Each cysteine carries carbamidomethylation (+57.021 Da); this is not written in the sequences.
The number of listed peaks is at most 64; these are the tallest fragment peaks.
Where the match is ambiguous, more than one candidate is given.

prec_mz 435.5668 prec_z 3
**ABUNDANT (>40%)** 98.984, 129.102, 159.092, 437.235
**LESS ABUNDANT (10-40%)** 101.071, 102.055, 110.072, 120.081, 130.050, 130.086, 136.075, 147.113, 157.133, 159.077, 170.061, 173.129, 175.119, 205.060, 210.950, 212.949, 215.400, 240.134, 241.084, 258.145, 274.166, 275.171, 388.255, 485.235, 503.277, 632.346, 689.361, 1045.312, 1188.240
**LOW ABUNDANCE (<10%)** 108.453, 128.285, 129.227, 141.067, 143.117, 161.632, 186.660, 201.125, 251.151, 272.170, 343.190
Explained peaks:
y1 +K: 147.113
y2 +Q: 275.171
y3 +I: 388.255
y4 +D: 503.277
y5 +W: 689.361
y1-H2O: 129.102
y1-NH3: 130.086
y2-NH3: 258.145
b5-H2O: 485.235
imm(Q): 101.071
imm(W): 159.092
Match: KSADTLWDIQK (99%)
Error: +1.0 ppm | Bond coverage: 5 of 10 | Protein's organism: Homo sapiens

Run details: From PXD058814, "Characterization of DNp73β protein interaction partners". The sample was prepared from Homo sapiens. Co-IP eluted from Sepharose beads in SDS/DTT; reduction, alkylation, SP3 bead clean-up and overnight trypsin digestion; peptides separated on Ultimate 3000 nanoLC and analysed by data-dependent acquisition on Q Exactive instruments. Sample details: strain: Saos-2; material: cells; extract: co-immunoprecipitate. Proteolytic enzyme: trypsin. Fragmentation was carried out by HCD, with Q Exactive HF as the instrument.